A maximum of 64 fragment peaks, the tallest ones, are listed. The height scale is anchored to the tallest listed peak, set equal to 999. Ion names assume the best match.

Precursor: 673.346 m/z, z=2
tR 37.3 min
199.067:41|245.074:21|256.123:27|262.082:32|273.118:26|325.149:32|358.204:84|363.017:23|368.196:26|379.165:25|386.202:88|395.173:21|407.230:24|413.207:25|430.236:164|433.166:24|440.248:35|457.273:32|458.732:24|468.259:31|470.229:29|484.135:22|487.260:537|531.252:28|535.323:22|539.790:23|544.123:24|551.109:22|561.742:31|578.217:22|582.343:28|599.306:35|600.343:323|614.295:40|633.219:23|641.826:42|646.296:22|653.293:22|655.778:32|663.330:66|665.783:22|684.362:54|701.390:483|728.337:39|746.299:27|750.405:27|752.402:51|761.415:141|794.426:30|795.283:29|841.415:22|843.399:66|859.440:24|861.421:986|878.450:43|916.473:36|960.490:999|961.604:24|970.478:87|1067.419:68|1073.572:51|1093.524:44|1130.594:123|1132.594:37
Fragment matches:
mz,ion
430.236,y4+
487.260,y5+
600.343,y6+
701.390,y7+
861.421,y8+
960.490,y9+
1073.572,y10+
1130.594,y11+
273.118,b3+
386.202,b4+
470.229,y5-NH3+
684.362,y7-NH3+
728.337,b7-H2O+
841.415,b8-H2O+
358.204,a4+
262.082,internal-C(cam)T
Ranking: {"NTGIVC(cam)TIGPASR": "tentative, 50%", "NTGIVC(cam)TLGPASR": "tentative, 50%"}
Measured neutral mass: 1344.677 Da

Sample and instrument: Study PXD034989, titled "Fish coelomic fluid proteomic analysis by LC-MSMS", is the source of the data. The peptides result from digestion with trypsin. The experiment used timsTOF Pro as its mass spectrometer.